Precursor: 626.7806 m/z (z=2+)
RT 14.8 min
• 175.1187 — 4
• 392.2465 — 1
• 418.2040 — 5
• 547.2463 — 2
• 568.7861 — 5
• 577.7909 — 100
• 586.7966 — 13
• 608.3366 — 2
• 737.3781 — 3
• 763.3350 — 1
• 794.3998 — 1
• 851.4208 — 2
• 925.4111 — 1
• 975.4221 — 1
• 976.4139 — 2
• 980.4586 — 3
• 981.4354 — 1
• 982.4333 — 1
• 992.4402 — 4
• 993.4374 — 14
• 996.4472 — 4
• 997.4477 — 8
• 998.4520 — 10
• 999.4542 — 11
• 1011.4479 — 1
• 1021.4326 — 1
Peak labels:
175.12,y_1+
392.25,b_1+
418.20,y_4+
547.25,y_5+
577.79,precursor-H3PO4++
608.34,b_3-H3PO4+
737.38,b_4-H3PO4+
763.34,y_7-H3PO4+
794.40,b_5-H3PO4+
851.42,b_6-H3PO4+
980.46,b_7-H3PO4+
Call: [+304.2071]-SFS[+79.9663]EGGER
Confidence: 95%
Modified residues: a TMTpro tag on the N-terminus and phosphorylation on S3; Elemental formula: C43[13C]7H79N12[15N]2O21P; Cleavages seen: 4 of 7; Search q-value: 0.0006; Source protein: mRNA decay activator protein ZFP36L1 (ZFP36L1, Q07352); Residues: 90-97; Protein's organism: Homo sapiens; Observed mass: 1251.547 Da

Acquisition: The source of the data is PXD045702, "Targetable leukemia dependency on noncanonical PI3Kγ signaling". Taxon: Homo sapiens. Sample details: extract: phosphopeptide enrichment (Fe-NTA). The peptides result from digestion with trypsin. Instrument: Orbitrap Fusion Lumos, HCD.